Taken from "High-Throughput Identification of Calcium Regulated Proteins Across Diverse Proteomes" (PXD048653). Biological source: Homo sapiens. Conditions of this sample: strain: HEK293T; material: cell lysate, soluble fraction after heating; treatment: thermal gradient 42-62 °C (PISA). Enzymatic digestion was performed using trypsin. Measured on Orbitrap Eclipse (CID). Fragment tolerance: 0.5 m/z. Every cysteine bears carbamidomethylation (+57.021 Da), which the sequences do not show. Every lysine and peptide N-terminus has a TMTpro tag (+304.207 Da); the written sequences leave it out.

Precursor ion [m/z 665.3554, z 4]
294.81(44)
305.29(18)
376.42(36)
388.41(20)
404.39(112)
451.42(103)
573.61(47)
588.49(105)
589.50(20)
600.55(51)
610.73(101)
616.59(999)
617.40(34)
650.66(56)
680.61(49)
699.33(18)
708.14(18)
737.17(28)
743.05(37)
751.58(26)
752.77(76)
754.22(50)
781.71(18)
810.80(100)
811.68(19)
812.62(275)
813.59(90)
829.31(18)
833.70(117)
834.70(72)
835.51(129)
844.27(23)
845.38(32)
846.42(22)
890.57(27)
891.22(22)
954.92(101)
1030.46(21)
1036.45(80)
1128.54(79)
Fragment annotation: 451.42 -> y(1); 588.49 -> y(2); 294.81 -> y(2)^2; 751.58 -> y(3); 650.66 -> y(7)^2; 616.59 -> y(11)^3; 404.39 -> b(1); 600.55 -> b(3); 812.62 -> b(5); 754.22 -> b(10)^2; 810.80 -> b(11)^2; 890.57 -> b(12)^2; 954.92 -> b(13)^2; 610.73 -> y(11)-18^3 or y(11)-17^3; 589.50 -> y(2) isotope; 813.59 -> b(5) isotope
Candidate peptides: {"VPVPDERFDFLCQYHK": 0.99}
Modified residues: only the fixed ones | Formula: C110[13C]14H186N26[15N]4O32S | Monoisotopic mass: 2657.3921 Da | Intensity explained: 69% | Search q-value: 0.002 | Protein match: Obg-like ATPase 1 (OLA1, Q9NTK5) | Taxon: Homo sapiens | Order not shown by the fragments: P2-V3, P4-D5, E6-D9